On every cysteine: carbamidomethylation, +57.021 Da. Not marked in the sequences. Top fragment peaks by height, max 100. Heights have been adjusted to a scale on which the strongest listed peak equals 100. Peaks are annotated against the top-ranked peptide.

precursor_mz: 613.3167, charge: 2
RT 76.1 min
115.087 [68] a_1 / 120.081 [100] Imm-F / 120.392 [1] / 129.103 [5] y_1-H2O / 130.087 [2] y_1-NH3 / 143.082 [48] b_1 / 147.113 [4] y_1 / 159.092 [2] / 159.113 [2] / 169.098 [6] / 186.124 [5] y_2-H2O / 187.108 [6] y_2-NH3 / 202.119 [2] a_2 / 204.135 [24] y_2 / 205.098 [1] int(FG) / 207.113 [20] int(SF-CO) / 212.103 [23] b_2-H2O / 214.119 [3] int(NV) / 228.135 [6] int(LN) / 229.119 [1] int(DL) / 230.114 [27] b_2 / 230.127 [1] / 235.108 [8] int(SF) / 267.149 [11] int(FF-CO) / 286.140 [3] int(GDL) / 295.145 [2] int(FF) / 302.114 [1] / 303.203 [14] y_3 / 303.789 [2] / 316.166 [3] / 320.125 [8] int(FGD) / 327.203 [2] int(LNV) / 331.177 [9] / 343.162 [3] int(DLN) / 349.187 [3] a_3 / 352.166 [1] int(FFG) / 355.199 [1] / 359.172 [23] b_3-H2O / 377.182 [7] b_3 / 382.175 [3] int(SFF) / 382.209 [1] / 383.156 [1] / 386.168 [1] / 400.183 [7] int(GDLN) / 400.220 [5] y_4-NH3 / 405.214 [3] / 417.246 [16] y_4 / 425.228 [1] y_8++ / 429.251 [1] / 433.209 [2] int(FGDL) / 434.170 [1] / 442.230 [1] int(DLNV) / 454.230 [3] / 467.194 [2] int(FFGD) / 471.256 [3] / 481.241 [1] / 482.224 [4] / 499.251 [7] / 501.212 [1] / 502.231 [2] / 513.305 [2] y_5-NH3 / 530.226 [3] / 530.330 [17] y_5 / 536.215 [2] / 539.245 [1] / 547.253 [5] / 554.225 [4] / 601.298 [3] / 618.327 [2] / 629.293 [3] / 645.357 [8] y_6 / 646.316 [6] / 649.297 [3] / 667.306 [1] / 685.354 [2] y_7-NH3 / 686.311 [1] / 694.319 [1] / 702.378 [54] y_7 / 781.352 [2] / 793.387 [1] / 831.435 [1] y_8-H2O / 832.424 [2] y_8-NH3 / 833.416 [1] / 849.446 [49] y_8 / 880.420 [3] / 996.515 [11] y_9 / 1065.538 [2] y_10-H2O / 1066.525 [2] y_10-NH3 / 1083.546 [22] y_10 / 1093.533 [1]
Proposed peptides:
* [+43.0058]-VSFFGDLNVGK	very likely, 90%
Formula: C56H84N14O17 | Error: +4.0 ppm | Share of listed intensity explained: 86% | Bond coverage: 10 of 10

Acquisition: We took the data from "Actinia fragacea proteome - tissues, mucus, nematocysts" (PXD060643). Sample source (organism): Actinia fragacea. Experimental condition: extract: SDT buffer protein extract, trypsin digest. Cleavage enzyme: trypsin. The mass spectrometer used was Q Exactive HF, with HCD as the fragmentation method.